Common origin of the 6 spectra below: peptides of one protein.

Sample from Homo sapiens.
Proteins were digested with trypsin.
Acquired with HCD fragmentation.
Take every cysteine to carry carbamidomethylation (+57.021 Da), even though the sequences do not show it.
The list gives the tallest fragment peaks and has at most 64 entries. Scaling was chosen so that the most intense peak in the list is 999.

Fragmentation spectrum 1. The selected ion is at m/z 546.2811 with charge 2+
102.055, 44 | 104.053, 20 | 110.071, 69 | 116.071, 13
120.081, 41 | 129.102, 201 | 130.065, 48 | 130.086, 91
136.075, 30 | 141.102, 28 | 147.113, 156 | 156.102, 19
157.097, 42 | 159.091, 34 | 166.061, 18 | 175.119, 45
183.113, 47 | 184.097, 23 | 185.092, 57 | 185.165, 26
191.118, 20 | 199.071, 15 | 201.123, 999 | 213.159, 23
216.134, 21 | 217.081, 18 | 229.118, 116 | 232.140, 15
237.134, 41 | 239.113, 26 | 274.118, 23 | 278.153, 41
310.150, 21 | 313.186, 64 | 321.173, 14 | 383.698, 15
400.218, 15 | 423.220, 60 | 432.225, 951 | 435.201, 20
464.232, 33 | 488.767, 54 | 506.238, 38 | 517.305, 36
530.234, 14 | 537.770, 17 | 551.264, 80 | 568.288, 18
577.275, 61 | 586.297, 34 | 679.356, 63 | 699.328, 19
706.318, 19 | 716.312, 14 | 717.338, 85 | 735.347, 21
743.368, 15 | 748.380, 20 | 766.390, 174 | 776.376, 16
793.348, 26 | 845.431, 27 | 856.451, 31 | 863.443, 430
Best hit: DLPSKSWMK [confident]
What each peak is:
104.053 immonium M
129.102 y_1-18
130.086 y_1-17
147.113 y_1
157.097 PS-28 internal
159.091 immonium W
185.092 PS internal
201.123 a_2
216.134 SK internal
229.118 b_2
274.118 SW internal
278.153 y_2
313.186 PSK internal
383.698 y_6^2
400.218 PSKS internal
423.220 y_7-18^2
432.225 y_7^2
464.232 y_3
488.767 y_8^2
537.770 prec-17^2
551.264 y_4
586.297 PSKSW internal
679.356 y_5
717.338 PSKSWM internal
748.380 y_6-18
766.390 y_6
845.431 y_7-18
863.443 y_7

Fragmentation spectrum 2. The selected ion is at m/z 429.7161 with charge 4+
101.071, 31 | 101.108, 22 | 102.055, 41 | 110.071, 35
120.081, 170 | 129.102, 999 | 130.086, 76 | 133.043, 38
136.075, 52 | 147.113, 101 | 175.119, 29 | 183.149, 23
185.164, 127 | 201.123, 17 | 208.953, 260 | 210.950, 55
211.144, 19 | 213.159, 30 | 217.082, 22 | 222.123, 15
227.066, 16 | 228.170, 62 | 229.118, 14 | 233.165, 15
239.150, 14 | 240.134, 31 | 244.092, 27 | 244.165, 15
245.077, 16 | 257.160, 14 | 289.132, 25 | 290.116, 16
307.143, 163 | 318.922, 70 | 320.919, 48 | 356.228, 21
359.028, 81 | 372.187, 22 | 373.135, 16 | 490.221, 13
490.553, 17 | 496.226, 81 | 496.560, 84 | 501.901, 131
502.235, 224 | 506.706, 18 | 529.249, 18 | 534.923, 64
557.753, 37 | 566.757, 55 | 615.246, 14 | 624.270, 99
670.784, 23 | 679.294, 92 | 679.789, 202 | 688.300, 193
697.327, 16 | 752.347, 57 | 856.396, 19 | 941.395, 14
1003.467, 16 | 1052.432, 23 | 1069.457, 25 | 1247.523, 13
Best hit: IVKQDEFTRYECK [confident]
What each peak is:
101.071 immonium Q
101.108 immonium K
102.055 immonium E
120.081 immonium F
129.102 y_1-18
130.086 y_1-17
133.043 immonium C(cam)
136.075 immonium Y
147.113 y_1
185.164 a_2
213.159 b_2
217.082 DE-28 internal
227.066 DE-18 internal
228.170 VK internal
244.092 QD internal
245.077 DE internal
257.160 KQ internal
289.132 y_2-18
290.116 y_2-17
307.143 y_2
356.228 VKQ internal
372.187 KQD internal
373.135 QDE internal
501.901 y_11^3
502.235 y_7^2
534.923 y_12^3
557.753 y_8-18^2
566.757 y_8^2
624.270 y_9^2
679.294 y_10-18^2
679.789 y_10-17^2
688.300 y_10^2
752.347 y_11^2
856.396 y_6
1003.467 y_7
1247.523 y_9

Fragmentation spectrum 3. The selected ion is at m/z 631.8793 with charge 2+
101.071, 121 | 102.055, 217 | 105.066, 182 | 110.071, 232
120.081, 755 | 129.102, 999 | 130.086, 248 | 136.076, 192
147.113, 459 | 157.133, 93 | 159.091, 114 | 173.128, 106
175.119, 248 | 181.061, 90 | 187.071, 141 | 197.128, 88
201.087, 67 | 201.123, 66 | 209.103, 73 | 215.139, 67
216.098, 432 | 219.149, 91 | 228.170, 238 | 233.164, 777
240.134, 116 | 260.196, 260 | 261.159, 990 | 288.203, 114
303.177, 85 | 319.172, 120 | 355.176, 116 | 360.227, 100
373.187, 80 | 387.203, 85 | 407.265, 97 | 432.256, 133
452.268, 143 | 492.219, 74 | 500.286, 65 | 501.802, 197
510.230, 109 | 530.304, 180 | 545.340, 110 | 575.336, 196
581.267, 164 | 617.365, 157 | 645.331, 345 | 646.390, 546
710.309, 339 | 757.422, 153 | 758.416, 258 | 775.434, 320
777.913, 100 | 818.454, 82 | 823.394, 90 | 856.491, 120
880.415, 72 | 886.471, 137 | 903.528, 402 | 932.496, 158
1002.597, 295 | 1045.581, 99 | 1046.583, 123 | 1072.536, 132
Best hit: LFVKEPAAFLK [confident]
What each peak is:
102.055 immonium E
120.081 immonium F
129.102 y_1-18
130.086 y_1-17
147.113 y_1
228.170 VK internal
233.164 a_2
240.134 PAA internal
260.196 y_2
261.159 b_2
360.227 b_3
387.203 PAAF internal
407.265 y_3
452.268 y_8^2
500.286 PAAFL internal
501.802 y_9^2
575.336 y_10^2
617.365 b_5
646.390 y_6
757.422 y_7-18
775.434 y_7
856.491 b_8
903.528 y_8
1002.597 y_9

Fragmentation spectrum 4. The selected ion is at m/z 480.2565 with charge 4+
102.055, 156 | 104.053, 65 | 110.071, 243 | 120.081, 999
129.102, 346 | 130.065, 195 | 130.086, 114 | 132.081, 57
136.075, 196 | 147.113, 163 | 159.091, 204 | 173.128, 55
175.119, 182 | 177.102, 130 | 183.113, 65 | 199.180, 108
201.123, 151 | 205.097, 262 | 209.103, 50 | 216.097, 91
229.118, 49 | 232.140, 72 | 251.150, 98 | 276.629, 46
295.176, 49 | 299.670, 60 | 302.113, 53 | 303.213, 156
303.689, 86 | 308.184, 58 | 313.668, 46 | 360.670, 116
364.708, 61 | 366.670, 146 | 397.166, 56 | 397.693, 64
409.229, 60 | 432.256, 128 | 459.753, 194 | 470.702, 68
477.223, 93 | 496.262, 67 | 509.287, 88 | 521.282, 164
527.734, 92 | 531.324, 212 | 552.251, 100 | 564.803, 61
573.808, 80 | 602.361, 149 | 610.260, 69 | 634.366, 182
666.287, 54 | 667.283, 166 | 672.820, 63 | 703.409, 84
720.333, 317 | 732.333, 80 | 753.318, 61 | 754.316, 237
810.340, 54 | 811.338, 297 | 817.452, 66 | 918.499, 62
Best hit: KKAEWEEVTNTAVEKR [confident]
What each peak is:
102.055 immonium E
129.102 b_2^2
159.091 immonium W
175.119 y_1
303.213 y_2
313.668 b_5-17^2
409.229 y_7^2
432.256 y_3
459.753 y_8^2
509.287 y_9^2
531.324 y_4
564.803 y_10-18^2
573.808 y_10^2
602.361 y_5
703.409 y_6
817.452 y_7
918.499 y_8

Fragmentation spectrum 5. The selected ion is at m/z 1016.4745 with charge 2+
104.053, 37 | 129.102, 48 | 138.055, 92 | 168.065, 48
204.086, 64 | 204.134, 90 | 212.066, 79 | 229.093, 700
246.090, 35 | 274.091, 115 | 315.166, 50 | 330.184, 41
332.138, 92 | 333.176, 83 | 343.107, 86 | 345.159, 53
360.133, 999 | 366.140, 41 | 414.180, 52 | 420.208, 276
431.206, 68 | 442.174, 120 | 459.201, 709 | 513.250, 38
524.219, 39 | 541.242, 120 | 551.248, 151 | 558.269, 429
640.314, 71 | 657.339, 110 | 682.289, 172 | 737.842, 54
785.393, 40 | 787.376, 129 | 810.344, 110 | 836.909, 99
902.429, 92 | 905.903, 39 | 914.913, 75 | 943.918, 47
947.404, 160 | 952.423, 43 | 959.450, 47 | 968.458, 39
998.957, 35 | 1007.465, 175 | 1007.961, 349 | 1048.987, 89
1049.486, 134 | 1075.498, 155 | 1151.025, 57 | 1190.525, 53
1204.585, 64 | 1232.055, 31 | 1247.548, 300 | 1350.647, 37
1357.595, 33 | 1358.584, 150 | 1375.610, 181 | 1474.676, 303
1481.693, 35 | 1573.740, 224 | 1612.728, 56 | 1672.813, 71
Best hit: NNMVVVQGDKHQMMSEGK [confident]
What each peak is:
104.053 immonium M
129.102 y_1-18
204.134 y_2
212.066 b_2-17
229.093 b_2
246.090 NM internal
315.166 y_3-18
330.184 MVV internal
332.138 a_3
333.176 y_3
343.107 b_3-17
345.159 NMV internal
360.133 b_3
420.208 y_4
431.206 a_4
442.174 b_4-17
459.201 b_4
541.242 b_5-17
551.248 y_5
558.269 b_5
640.314 b_6-17
657.339 b_6
682.289 y_6
737.842 y_13^2
785.393 b_7
787.376 y_14^2
810.344 y_7
836.909 y_15^2
902.429 y_16^2
905.903 b_16-18^2
914.913 b_16^2
947.404 y_8
959.450 y_17^2
1007.465 prec-18^2
1007.961 prec-17^2
1075.498 y_9
1190.525 y_10
1204.585 b_11-18
1247.548 y_11
1350.647 b_12
1357.595 y_12-18
1358.584 y_12-17
1375.610 y_12
1474.676 y_13
1481.693 b_13
1573.740 y_14
1612.728 b_14
1672.813 y_15

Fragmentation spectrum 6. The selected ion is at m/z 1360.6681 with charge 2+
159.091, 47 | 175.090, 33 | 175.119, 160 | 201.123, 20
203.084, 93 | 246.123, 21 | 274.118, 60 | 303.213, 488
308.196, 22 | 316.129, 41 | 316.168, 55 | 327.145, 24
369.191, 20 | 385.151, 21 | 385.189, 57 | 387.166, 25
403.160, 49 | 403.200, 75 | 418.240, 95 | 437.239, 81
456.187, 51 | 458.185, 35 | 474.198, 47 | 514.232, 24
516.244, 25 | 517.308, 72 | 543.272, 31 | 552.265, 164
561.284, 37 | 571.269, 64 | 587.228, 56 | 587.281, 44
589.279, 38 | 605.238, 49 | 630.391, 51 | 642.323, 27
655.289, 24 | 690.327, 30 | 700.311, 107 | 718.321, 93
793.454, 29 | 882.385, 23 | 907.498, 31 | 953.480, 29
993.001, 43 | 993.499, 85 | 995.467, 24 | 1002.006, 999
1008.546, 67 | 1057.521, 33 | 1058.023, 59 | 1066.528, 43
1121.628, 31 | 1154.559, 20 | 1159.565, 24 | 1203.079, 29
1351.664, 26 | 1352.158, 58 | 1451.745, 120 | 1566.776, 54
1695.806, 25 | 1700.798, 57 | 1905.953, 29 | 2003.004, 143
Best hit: AMLSWEPPLEDGGSEITNYIVDKR [confident]
What each peak is:
159.091 immonium W
175.090 a_2
175.119 y_1
201.123 LS internal
203.084 b_2
246.123 SW-28 internal
274.118 SW internal
303.213 y_2
308.196 PPL internal
316.129 WE internal
316.168 b_3
385.151 SWE-18 internal
385.189 b_4-18
403.160 SWE internal
403.200 b_4
418.240 y_3
437.239 EPPL internal
516.244 LSWE internal
517.308 y_4
552.265 PPLED internal
561.284 a_5
571.269 b_5-18
589.279 b_5
630.391 y_5
690.327 a_6
700.311 b_6-18
718.321 b_6
793.454 y_6
907.498 y_7
953.480 y_17^2
993.001 y_18-18^2
993.499 y_18-17^2
1002.006 y_18^2
1008.546 y_8
1057.521 y_19-18^2
1058.023 y_19-17^2
1066.528 y_19^2
1121.628 y_9
1154.559 b_10
1159.565 y_20^2
1203.079 y_21^2
1351.664 prec-18^2
1352.158 prec-17^2
1451.745 y_13
1566.776 y_14
1695.806 y_15
1905.953 y_17
2003.004 y_18

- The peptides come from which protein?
  Titin (TTN, Q8WZ42).